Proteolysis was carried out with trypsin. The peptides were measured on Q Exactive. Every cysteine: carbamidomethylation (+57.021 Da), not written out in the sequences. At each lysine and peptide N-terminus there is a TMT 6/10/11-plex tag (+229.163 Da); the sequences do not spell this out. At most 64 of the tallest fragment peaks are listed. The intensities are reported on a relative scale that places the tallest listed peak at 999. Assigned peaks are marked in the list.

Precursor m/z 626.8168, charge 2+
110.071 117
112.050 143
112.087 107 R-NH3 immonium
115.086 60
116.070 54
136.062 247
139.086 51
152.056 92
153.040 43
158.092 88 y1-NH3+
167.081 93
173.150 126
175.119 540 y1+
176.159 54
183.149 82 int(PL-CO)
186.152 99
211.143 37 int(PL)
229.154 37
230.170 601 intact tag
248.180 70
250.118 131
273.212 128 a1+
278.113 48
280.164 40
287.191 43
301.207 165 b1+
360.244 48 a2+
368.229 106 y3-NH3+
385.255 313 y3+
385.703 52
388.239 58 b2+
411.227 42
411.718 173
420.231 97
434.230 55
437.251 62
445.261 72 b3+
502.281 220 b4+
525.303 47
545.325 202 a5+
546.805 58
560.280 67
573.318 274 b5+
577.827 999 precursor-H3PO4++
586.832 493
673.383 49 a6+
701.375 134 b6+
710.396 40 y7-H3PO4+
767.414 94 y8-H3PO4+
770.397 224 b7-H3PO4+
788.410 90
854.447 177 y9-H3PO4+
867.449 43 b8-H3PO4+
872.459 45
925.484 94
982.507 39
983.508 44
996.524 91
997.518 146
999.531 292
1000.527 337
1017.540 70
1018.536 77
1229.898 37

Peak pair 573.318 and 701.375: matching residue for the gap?
The separation is 128.057, consistent with glutamine (Q) at residue mass 128.059.

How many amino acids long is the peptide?
10 residues in total.

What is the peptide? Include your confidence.
ASGGAQS[+79.9663]PLR (0.99)

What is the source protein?
Ankyrin repeat domain-containing protein 54 (ANKRD54, Q6NXT1), residues 57 to 66.

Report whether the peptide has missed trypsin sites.
It has none.